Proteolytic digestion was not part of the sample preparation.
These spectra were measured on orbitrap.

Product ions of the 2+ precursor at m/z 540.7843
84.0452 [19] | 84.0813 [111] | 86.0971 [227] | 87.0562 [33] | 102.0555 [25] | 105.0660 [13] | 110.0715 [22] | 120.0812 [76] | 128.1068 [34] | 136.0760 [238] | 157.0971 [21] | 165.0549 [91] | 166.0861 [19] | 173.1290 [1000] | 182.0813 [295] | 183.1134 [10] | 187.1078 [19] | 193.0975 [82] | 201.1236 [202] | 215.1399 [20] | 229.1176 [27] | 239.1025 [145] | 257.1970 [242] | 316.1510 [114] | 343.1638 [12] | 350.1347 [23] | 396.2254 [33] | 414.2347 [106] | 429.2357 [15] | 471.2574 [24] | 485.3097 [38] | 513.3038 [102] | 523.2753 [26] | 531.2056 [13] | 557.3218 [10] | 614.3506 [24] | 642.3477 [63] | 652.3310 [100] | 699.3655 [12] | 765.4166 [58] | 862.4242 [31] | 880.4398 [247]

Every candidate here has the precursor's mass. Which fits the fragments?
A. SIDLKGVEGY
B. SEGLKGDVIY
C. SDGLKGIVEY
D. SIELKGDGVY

Option: A; peptide: SIDLKGVEGY. How many b and y ions does each candidate match? 9 for A, 1 for B, 2 for C and 3 for D.

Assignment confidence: confident
Matched peaks:
imm. E-18 84.0452
imm. K-17 84.0813
imm. L/I 86.0971
imm. E 102.0555
imm. Y 136.0760
internal-GV 157.0971
a2 173.1290
y1 182.0813
b2-18 183.1134
b2 201.1236
internal-ID 229.1176
y2 239.1025
b3 316.1510
internal-GVEG 343.1638
y3-18 350.1347
internal-DLKG 414.2347
b4 429.2357
b6 614.3506
y6 652.3310
y7 765.4166
y8-18 862.4242
y8 880.4398